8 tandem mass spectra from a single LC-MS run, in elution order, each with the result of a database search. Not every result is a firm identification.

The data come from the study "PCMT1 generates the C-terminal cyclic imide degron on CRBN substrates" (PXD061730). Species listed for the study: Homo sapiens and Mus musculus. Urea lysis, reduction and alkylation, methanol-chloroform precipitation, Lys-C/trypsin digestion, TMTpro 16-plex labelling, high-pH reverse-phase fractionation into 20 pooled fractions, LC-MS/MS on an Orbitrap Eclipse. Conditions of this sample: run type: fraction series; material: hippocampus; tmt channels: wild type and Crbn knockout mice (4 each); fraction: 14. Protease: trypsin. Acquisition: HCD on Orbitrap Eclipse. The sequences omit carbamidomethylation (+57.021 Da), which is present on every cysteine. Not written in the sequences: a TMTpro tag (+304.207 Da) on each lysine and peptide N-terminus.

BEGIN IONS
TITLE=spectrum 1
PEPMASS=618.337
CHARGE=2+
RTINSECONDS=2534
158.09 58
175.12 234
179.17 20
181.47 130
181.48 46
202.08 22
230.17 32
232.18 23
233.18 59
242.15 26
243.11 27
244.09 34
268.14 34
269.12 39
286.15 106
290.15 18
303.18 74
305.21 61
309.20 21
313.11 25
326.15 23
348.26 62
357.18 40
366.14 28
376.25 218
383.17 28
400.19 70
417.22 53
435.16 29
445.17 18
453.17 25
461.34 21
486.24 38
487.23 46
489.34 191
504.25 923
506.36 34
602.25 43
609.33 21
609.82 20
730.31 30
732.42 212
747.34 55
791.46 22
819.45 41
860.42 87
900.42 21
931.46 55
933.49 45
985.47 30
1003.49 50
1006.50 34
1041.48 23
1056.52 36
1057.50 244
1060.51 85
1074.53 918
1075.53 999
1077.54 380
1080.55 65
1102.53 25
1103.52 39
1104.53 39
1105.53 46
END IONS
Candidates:
* ALQDSNQR [99%]
Fragment assignments:
- 158.09: y(1)-NH3
- 175.12: y(1)
- 202.08: internal SN
- 242.15: internal LQ
- 243.11: internal NQ
- 244.09: internal QD
- 286.15: y(2)-NH3
- 303.18: y(2)
- 305.21: cleaved tag
- 348.26: a(1)
- 357.18: internal LQD
- 376.25: b(1)
- 400.19: y(3)-NH3
- 417.22: y(3)
- 445.17: internal QDSN
- 461.34: a(2)
- 486.24: y(4)-H2O
- 487.23: y(4)-NH3
- 489.34: b(2)
- 504.25: y(4)
- 602.25: y(5)-NH3
- 609.33: p-H2O²⁺
- 609.82: p-NH3²⁺
- 730.31: y(6)-NH3
- 732.42: b(4)
- 747.34: y(6)
- 791.46: a(5)
- 819.45: b(5)
- 860.42: y(7)
- 933.49: b(6)

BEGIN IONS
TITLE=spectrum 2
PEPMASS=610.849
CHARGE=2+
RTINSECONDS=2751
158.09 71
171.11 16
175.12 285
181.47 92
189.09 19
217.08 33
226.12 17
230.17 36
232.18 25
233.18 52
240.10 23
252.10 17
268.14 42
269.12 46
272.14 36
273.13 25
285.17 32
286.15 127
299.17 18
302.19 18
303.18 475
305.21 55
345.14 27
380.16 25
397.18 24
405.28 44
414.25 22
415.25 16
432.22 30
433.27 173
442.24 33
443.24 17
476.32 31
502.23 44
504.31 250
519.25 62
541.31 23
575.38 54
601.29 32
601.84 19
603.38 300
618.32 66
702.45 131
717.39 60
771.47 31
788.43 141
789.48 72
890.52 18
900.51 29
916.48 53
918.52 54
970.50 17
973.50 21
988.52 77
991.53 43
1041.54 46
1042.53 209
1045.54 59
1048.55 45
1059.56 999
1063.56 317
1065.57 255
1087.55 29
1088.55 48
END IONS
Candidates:
* QAVVSEQR [99%]
Fragment assignments:
- 158.09: y(1)-NH3
- 171.11: internal AV
- 175.12: y(1)
- 189.09: internal SE-CO
- 217.08: internal SE
- 285.17: y(2)-H2O
- 286.15: y(2)-NH3
- 303.18: y(2)
- 305.21: cleaved tag
- 345.14: internal SEQ
- 405.28: a(1)
- 432.22: y(3)
- 433.27: b(1)
- 476.32: a(2)
- 502.23: y(4)-NH3
- 504.31: b(2)
- 519.25: y(4)
- 575.38: a(3)
- 601.29: y(5)-NH3
- 601.84: p-H2O²⁺
- 603.38: b(3)
- 618.32: y(5)
- 702.45: b(4)
- 717.39: y(6)
- 771.47: b(5)-H2O
- 788.43: y(7)
- 789.48: b(5)
- 890.52: a(6)
- 900.51: b(6)-H2O
- 918.52: b(6)

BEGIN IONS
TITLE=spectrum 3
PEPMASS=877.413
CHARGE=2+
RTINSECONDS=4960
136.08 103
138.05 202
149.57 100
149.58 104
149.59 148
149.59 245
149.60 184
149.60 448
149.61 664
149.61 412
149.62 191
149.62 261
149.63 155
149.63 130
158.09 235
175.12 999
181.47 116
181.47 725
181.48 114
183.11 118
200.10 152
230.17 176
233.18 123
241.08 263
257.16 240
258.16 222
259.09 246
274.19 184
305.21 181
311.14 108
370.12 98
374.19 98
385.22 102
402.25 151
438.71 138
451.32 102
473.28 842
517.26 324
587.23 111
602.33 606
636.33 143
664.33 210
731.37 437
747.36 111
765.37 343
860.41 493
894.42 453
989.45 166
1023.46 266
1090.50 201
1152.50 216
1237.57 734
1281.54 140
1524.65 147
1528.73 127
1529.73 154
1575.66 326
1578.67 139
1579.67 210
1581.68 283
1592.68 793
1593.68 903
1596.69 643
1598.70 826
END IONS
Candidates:
* N[Ammonia-loss]DFTEEEEAQVR [75%]
Fragment assignments:
- 158.09: y(1)-NH3
- 175.12: y(1)
- 200.10: internal AQ
- 241.08: internal EE-H2O
- 257.16: y(2)-NH3
- 259.09: internal EE
- 274.19: y(2)
- 305.21: cleaved tag
- 385.22: y(3)-NH3
- 402.25: y(3)
- 473.28: y(4)
- 517.26: b(2)
- 602.33: y(5)
- 636.33: a(3)
- 664.33: b(3)
- 731.37: y(6)
- 747.36: b(4)-H2O
- 765.37: b(4)
- 860.41: y(7)
- 894.42: b(5)
- 989.45: y(8)
- 1023.46: b(6)
- 1090.50: y(9)
- 1152.50: b(7)
- 1237.57: y(10)
- 1281.54: b(8)

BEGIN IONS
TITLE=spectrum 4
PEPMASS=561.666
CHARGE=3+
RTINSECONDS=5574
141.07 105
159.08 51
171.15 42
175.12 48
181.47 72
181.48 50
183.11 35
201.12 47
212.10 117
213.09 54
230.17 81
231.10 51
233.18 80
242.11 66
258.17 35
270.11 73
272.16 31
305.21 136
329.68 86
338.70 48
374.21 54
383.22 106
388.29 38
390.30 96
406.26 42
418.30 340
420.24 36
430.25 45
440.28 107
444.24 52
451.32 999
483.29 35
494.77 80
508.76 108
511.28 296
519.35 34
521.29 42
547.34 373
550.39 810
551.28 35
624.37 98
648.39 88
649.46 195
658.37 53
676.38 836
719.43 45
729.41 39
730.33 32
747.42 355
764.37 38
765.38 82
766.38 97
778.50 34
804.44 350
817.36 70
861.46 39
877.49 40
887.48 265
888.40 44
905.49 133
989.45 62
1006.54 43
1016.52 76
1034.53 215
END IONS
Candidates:
* IQ[Deamidated]EAGTEVVK [99%]
Fragment assignments:
- 141.07: internal GT-H2O
- 159.08: internal GT
- 213.09: internal TE-H2O
- 231.10: internal TE
- 305.21: cleaved tag
- 390.30: a(1)
- 418.30: b(1)
- 451.32: y(1)
- 519.35: a(2)
- 547.34: b(2)
- 550.39: y(2)
- 648.39: a(3)
- 649.46: y(3)
- 658.37: b(3)-H2O
- 676.38: b(3)
- 719.43: a(4)
- 729.41: b(4)-H2O
- 747.42: b(4)
- 778.50: y(4)
- 804.44: b(5)
- 877.49: a(6)
- 887.48: b(6)-H2O
- 905.49: b(6)
- 1006.54: a(7)
- 1016.52: b(7)-H2O
- 1034.53: b(7)

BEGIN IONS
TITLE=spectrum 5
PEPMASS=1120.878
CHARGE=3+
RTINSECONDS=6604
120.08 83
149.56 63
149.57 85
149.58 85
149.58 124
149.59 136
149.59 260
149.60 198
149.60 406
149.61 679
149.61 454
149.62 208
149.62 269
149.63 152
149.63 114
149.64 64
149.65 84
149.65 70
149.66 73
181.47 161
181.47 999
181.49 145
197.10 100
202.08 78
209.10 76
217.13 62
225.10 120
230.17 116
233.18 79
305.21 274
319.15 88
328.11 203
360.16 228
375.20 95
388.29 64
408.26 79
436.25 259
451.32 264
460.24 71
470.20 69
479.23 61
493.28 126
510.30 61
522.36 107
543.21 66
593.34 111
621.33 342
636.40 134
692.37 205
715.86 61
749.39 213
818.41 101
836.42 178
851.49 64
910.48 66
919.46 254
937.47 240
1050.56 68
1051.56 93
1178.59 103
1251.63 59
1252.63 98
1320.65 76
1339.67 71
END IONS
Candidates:
* MGQAGSTISNSHAQPFDFPDDSQNAK selected as M+2 [75%]
* MGQAGSTISNSHAQ[Deamidated]PFDFPDDSQNAK selected as M+1 [15%]
* MGQAGSTISN[Deamidated]SHAQPFDFPDDSQNAK selected as M+1 [10%]
The extra dalton could be deamidation or an isotope peak.
Fragment assignments (first sequence):
- 120.08: imm(F)
- 305.21: cleaved tag
- 328.11: internal PDD
- 360.16: internal PFD
- 408.26: a(1)
- 436.25: b(1)
- 451.32: y(1)
- 493.28: b(2)
- 522.36: y(2)
- 543.21: internal PDDSQ
- 593.34: a(3)
- 621.33: b(3)
- 636.40: y(3)
- 692.37: b(4)
- 749.39: b(5)
- 818.41: b(6)-H2O
- 836.42: b(6)
- 851.49: y(5)
- 919.46: b(7)-H2O
- 937.47: b(7)
- 1050.56: b(8)
- 1051.56: b(8) isotope
- 1178.59: y(8)
- 1251.63: b(10)
- 1252.63: b(10) isotope
- 1320.65: b(11)-H2O

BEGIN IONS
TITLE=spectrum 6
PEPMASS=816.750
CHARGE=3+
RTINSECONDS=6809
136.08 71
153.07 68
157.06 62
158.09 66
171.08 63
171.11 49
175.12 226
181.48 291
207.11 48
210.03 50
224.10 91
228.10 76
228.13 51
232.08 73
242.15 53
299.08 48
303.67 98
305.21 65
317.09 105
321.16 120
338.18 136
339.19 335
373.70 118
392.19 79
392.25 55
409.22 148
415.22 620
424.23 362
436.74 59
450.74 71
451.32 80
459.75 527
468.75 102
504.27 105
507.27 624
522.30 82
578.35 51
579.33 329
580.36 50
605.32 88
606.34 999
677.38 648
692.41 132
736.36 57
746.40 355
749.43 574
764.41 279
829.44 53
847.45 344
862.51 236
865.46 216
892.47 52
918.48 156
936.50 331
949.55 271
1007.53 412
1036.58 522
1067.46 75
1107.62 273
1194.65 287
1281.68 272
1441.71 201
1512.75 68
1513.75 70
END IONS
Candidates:
* SN[Deamidated]VASTAACSSASSLGLGLAYR [99%]
Fragment assignments:
- 136.08: imm(Y)
- 158.09: y(1)-NH3
- 171.11: internal VA
- 175.12: y(1)
- 228.13: internal GLG
- 232.08: internal AC
- 242.15: internal GLA
- 305.21: cleaved tag
- 321.16: y(2)-NH3
- 338.18: y(2)
- 392.19: y(3)-NH3
- 392.25: b(1)
- 409.22: y(3)
- 507.27: b(2)
- 522.30: y(4)
- 578.35: a(3)
- 579.33: y(5)
- 606.34: b(3)
- 677.38: b(4)
- 692.41: y(6)
- 746.40: b(5)-H2O
- 749.43: y(7)
- 764.41: b(5)
- 847.45: b(6)-H2O
- 862.51: y(8)
- 865.46: b(6)
- 918.48: b(7)-H2O
- 936.50: b(7)
- 949.55: y(9)
- 1007.53: b(8)
- 1036.58: y(10)
- 1107.62: y(11)
- 1194.65: y(12)
- 1281.68: y(13)
- 1441.71: y(14)
- 1512.75: y(15)
- 1513.75: y(15) isotope

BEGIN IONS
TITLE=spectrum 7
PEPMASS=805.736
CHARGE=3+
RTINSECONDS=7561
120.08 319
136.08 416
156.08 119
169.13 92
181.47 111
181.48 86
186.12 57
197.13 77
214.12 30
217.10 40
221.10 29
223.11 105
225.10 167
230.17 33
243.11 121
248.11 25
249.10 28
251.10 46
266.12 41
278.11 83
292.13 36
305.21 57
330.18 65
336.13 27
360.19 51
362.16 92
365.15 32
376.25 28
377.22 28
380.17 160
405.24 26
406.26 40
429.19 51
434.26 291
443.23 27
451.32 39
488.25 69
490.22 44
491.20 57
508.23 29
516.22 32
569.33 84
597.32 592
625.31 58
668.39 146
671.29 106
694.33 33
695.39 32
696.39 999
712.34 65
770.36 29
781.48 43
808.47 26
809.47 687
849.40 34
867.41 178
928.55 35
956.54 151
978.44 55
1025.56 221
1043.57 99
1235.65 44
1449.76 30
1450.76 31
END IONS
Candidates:
* EYVLFSYNVEPVYQHSH [99%]
Fragment assignments:
- 120.08: imm(F)
- 136.08: imm(Y)
- 156.08: y(1)
- 169.13: internal PV-CO
- 186.12: internal NV-CO
- 197.13: internal PV
- 214.12: internal NV
- 223.11: internal SY-CO
- 225.10: y(2)-H2O
- 243.11: y(2)
- 251.10: internal SY
- 266.12: internal QH
- 278.11: internal YN
- 292.13: internal YQ
- 305.21: cleaved tag
- 360.19: internal PVY
- 362.16: y(3)-H2O
- 365.15: internal SYN
- 380.17: y(3)
- 406.26: a(1)
- 429.19: internal YQH
- 434.26: b(1)
- 488.25: internal PVYQ
- 490.22: y(4)-H2O
- 491.20: y(4)-NH3
- 508.23: y(4)
- 516.22: internal YQHS
- 569.33: a(2)
- 597.32: b(2)
- 625.31: internal PVYQH
- 668.39: a(3)
- 671.29: y(5)
- 696.39: b(3)
- 712.34: internal PVYQHS
- 770.36: y(6)
- 781.48: a(4)
- 809.47: b(4)
- 849.40: y(7)-H2O
- 867.41: y(7)
- 928.55: a(5)
- 956.54: b(5)
- 978.44: y(8)-H2O
- 1025.56: b(6)-H2O
- 1043.57: b(6)

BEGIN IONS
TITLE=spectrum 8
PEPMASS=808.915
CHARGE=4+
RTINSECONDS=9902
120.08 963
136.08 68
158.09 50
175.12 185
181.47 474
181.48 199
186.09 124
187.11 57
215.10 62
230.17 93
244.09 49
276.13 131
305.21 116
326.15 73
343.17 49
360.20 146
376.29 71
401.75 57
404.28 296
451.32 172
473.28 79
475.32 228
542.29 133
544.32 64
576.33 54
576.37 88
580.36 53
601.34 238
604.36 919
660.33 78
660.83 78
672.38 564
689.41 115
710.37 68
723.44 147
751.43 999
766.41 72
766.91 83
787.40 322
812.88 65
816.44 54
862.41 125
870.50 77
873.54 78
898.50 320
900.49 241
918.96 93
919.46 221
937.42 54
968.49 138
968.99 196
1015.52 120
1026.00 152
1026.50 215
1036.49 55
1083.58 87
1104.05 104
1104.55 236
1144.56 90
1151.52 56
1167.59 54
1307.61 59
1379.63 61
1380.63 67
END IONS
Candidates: no reliable match